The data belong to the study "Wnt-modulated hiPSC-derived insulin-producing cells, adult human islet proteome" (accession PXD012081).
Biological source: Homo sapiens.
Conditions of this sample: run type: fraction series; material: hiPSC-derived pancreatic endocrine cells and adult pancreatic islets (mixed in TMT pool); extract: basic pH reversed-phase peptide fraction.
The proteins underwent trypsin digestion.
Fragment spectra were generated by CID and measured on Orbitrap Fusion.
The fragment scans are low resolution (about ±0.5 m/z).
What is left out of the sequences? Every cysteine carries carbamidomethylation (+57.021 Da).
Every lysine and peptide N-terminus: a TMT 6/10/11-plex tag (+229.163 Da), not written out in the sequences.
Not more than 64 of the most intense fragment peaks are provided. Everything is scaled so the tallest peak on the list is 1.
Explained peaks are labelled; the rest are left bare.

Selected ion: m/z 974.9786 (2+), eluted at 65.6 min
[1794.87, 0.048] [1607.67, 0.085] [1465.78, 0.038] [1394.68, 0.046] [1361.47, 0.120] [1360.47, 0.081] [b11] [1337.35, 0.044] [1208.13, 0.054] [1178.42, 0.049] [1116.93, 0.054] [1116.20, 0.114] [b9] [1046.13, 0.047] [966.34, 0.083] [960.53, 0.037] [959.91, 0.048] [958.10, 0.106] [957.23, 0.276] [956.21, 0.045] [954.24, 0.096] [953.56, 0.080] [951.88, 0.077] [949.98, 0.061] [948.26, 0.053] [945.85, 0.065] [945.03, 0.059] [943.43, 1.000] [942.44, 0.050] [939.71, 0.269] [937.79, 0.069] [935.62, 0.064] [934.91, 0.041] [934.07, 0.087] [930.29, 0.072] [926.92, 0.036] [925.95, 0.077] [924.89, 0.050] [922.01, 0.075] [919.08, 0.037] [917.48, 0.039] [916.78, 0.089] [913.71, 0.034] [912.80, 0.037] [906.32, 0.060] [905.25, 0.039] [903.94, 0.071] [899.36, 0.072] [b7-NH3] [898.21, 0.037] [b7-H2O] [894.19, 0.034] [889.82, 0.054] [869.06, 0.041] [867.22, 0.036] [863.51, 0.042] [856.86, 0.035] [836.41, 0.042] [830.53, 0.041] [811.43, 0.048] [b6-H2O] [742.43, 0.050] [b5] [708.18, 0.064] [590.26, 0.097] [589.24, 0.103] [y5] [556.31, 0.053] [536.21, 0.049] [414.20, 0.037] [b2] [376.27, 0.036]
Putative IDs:
1. LAAQESSEAEDMSVPR: highly likely, 90%
PTMs: only the fixed ones | Molecular formula: C77[13C]4H134N21[15N]O31S | Share of listed intensity explained: 11% | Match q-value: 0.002 | Protein match: WASH complex subunit 2C (WASHC2C, Q9Y4E1) | Measured neutral mass: 1947.943 Da | Order taken from the database: L1-A2, A3-E5, S6-A9, E10-D11, M12-R16